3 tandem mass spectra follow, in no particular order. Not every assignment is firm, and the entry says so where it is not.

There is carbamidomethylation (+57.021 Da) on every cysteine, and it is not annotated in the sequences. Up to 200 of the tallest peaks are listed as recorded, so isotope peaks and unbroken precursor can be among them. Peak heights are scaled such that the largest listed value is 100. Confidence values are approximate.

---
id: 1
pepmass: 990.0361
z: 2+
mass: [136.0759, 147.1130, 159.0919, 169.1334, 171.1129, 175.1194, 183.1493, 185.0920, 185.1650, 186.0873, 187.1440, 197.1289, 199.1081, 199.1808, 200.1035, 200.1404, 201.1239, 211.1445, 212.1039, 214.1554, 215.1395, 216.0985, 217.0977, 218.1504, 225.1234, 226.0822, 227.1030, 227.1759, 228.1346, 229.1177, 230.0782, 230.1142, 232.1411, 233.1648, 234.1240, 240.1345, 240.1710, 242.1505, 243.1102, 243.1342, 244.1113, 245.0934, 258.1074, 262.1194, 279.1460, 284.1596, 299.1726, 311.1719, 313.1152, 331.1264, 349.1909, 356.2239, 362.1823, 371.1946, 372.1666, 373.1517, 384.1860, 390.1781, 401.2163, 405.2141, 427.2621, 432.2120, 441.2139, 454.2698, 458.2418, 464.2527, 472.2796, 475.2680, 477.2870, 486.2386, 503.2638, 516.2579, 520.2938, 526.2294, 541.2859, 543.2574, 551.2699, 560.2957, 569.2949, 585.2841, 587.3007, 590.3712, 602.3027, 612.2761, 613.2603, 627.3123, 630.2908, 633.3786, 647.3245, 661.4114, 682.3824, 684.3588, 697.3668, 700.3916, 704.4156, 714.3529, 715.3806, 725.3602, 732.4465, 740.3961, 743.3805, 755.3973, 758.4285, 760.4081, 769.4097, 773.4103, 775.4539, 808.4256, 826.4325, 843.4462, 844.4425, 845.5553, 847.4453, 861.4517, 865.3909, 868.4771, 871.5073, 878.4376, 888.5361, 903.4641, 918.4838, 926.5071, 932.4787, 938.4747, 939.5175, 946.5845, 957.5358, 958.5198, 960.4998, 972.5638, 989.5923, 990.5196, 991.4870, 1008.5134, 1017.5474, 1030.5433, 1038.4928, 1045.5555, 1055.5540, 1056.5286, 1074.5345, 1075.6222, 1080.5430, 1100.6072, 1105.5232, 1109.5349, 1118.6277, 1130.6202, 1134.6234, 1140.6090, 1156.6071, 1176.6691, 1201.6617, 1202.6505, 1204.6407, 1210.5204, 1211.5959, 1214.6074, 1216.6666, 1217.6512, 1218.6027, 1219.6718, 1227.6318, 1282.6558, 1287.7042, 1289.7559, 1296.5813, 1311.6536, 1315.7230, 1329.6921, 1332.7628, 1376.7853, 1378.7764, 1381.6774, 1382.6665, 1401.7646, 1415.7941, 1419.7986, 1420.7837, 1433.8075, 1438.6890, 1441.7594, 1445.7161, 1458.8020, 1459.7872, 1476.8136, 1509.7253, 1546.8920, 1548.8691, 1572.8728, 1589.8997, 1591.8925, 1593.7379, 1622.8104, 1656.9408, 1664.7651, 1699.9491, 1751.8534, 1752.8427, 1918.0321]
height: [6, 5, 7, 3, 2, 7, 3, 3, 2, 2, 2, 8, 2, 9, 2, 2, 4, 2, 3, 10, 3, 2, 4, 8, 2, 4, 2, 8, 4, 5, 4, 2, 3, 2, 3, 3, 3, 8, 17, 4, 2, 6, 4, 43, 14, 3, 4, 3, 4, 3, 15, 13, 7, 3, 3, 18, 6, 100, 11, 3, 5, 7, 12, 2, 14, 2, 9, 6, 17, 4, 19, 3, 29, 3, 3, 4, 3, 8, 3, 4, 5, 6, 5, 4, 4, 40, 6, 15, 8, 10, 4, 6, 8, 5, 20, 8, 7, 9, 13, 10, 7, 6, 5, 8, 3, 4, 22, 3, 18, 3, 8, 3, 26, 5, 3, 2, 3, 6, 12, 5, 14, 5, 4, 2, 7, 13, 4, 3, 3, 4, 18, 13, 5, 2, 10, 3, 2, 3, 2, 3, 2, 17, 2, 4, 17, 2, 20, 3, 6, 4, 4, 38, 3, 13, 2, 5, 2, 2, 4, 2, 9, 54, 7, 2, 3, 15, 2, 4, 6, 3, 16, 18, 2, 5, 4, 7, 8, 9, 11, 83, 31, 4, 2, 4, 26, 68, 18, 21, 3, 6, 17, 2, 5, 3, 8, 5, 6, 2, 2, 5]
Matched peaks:
b3: 390.1781
y14: 1476.8136
y11: 1219.6718
b2: 262.1194
y4: 520.2938
b14: 1459.7872
y7: 775.4539
y10: 1118.6277
y6: 704.4156
b4: 503.2638
b3-NH3: 373.1517
y15: 1589.8997
int. NQ: 243.1102
y12: 1332.7628
y5: 633.3786
y3: 349.1909
y11-NH3: 1202.6505
y8: 888.5361
int. QI-CO: 214.1554
y13: 1419.7986
b7: 760.4081
int. LT-H2O: 197.1289
int. QI: 242.1505
y2: 218.1504
b6: 647.3245
a3: 362.1823
b7-NH3: 743.3805
b6-NH3: 630.2908
a4: 475.2680
b2-NH3: 245.0934
y16-H2O: 1699.9491
y15-NH3: 1572.8728
y12-NH3: 1315.7230
y7-NH3: 758.4285
y1: 147.1130
b8: 861.4517
b4-NH3: 486.2386
y10-H2O: 1100.6072
int. QIG: 299.1726
y9-NH3: 972.5638
y14-H2O: 1458.8020
y2-NH3: 201.1239
b5-NH3: 543.2574
a2: 234.1240
y8-NH3: 871.5073
int. LT: 215.1395
b8-H2O: 843.4462
b3-H2O: 372.1666
y11-H2O: 1201.6617
int. LT-CO: 187.1440
y2-H2O: 200.1404
int. IG: 171.1129
int. NQ isotope: 244.1113
Ranked matches: {"FNQIGSLTETLAAIK(+43.01)MAK": "90%"}

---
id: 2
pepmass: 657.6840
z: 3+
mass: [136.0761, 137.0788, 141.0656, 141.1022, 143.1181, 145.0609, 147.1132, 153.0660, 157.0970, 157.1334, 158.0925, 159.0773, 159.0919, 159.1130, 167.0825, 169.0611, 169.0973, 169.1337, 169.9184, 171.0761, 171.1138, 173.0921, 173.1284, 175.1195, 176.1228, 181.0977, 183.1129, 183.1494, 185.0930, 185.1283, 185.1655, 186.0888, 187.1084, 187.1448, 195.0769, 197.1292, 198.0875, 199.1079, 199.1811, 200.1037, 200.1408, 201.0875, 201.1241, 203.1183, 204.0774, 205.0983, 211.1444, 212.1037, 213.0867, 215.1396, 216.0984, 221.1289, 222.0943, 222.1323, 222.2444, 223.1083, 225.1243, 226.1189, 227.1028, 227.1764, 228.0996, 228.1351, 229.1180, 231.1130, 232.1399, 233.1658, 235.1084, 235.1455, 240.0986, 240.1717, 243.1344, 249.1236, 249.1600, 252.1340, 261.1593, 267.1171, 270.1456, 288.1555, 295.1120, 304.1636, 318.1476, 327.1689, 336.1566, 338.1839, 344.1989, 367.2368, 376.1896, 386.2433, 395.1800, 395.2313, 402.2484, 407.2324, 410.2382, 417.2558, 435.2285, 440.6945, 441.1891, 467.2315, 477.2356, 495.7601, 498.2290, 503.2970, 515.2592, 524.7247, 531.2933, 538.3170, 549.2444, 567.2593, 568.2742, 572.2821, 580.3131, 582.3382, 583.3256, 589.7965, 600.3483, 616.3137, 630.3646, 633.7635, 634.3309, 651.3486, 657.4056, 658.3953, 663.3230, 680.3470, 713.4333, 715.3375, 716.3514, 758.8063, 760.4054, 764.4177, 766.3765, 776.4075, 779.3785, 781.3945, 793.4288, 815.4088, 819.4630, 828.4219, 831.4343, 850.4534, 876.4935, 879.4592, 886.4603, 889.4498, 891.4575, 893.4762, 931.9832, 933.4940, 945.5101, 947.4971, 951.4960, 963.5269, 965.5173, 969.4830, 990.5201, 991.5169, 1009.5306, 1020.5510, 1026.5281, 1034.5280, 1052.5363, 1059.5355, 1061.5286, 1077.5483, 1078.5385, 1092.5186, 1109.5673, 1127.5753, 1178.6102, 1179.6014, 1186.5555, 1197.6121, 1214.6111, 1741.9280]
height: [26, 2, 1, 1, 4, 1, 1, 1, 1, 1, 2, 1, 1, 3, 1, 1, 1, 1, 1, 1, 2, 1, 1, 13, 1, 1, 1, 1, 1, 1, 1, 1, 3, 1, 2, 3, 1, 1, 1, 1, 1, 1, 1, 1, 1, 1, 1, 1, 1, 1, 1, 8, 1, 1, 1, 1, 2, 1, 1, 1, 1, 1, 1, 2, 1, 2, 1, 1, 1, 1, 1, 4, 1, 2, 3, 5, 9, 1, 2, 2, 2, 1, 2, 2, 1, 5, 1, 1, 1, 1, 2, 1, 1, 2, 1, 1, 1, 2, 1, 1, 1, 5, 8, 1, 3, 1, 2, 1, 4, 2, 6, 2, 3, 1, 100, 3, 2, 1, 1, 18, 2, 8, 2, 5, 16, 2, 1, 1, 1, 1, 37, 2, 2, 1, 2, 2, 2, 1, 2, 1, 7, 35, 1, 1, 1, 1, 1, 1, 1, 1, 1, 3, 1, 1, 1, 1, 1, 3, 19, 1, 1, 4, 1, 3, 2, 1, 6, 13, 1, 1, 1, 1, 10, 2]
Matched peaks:
y5: 600.3483
imm Y: 136.0761
y6: 713.4333
y1: 175.1195
y7: 876.4935
y4: 503.2970
a2: 267.1171
b5: 680.3470
int. LG-CO: 143.1181
y9: 1020.5510
y5-NH3: 583.3256
b10-H2O: 1077.5483
y8: 963.5269
int. LG: 171.1138
b6: 793.4288
b4-H2O: 549.2444
imm Y isotope: 137.0788
b2: 295.1120
b10-NH3: 1078.5385
b5-NH3: 663.3230
y3: 402.2484
y1-NH3: 158.0925
y5-H2O: 582.3382
b6-NH3: 776.4075
y11: 1178.6102
b9-H2O++: 495.7601
int. TK(+43.01)I: 386.2433
int. PTQ: 327.1689
int. GTG-H2O: 198.0875
int. GT-H2O: 141.0656
int. PT-H2O: 181.0977
b8-H2O: 933.4940
int. IL: 227.1764
b4: 567.2593
b8: 951.4960
int. GT: 159.0773
int. IL-CO: 199.1811
b7: 850.4534
int. GTG: 216.0984
b9-H2O: 990.5201
int. LP-CO: 183.1494
y1 isotope: 176.1228
int. QV: 228.1351
y8-H2O: 945.5101
int. LP: 211.1444
int. PT: 199.1079
int. QV-CO: 200.1408
int. GS: 145.0609
Ranked matches: {"MYTK(+43.01)ILGTGSYLPTQVR": "80%", "(+43.01)-MYTKILGTGSYLPTQVR": "5%", "MYTK(+43.01)IIGTGSYLPTQVR": "5%"}

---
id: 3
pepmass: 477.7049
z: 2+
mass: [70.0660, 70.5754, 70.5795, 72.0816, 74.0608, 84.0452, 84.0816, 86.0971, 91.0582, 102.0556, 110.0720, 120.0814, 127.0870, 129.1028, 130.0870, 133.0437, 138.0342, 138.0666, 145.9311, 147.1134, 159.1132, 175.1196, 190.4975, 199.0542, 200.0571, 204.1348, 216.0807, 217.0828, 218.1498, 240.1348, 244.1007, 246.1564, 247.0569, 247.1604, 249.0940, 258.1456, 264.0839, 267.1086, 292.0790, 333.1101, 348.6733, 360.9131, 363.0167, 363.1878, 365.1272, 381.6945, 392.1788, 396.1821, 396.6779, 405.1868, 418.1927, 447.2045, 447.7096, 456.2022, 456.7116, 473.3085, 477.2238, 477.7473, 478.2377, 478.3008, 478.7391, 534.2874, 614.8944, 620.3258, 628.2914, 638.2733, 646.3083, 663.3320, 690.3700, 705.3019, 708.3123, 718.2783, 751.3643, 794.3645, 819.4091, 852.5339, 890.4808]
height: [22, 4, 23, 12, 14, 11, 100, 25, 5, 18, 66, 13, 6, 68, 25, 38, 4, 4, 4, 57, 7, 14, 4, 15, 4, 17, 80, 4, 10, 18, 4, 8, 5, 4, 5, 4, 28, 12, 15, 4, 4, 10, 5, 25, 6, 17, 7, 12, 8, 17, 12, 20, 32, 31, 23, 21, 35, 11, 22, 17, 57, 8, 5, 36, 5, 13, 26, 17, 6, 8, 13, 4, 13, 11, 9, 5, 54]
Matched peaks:
imm K-NH3: 84.0816
y1-H2O: 129.1028
y1: 147.1134
a1: 133.0437
a2: 264.0839
y5-NH3: 646.3083
y1-NH3: 130.0870
y3: 363.1878
imm E: 102.0556
y5: 663.3320
b2: 292.0790
y6: 794.3645
imm E-H2O: 84.0452
y4: 534.2874
y2-H2O: 258.1456
Ranked matches: {"CMEK(+43.01)SEK": "90%"}

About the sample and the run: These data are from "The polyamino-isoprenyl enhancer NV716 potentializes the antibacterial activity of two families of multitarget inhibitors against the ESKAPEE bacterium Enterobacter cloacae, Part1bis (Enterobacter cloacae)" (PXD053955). The sample is from Enterobacter cloacae. The digesting enzyme was trypsin. Mass spectrometer used: Q Exactive Plus. Note that fragments of known charge are reported as if singly charged.